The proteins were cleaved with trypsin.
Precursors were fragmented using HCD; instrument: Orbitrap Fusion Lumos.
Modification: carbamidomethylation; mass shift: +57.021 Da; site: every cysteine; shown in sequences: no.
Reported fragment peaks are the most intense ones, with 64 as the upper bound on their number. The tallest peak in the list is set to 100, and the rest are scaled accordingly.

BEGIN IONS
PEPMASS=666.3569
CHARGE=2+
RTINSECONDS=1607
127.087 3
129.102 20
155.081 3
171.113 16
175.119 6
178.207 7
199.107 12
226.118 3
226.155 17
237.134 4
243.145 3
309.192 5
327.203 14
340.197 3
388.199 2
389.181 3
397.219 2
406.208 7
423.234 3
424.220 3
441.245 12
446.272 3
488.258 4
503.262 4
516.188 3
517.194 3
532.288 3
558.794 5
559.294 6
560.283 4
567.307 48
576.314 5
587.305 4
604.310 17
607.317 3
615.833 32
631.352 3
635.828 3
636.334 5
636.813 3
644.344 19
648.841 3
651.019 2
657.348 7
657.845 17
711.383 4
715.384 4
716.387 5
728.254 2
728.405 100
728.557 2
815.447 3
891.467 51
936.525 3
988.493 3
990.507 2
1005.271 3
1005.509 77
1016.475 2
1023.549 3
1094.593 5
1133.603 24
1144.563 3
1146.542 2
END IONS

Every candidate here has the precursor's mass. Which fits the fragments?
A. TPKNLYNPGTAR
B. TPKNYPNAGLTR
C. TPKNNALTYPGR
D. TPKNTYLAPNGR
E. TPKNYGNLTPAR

TPKNYPNAGLTR, labeled B.

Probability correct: 99%
Fragment matches:
171.113,a2
175.119,y1
199.107,b2
226.155,int PK
243.145,int KN
309.192,b3-H2O
327.203,b3
340.197,int PKN
406.208,int KNY
423.234,b4-H2O
424.220,b4-NH3
441.245,b4
446.272,y4
503.262,y9++
558.794,y10-NH3++
559.294,y10-NH3++ isotope
567.307,y10++
576.314,a5
604.310,b5
607.317,y11-NH3++
615.833,y11++
631.352,y6
657.348,prec-H2O++
657.845,prec-NH3++
711.383,y7-NH3
728.405,y7
891.467,y8
988.493,y9-NH3
1005.509,y9
1133.603,y10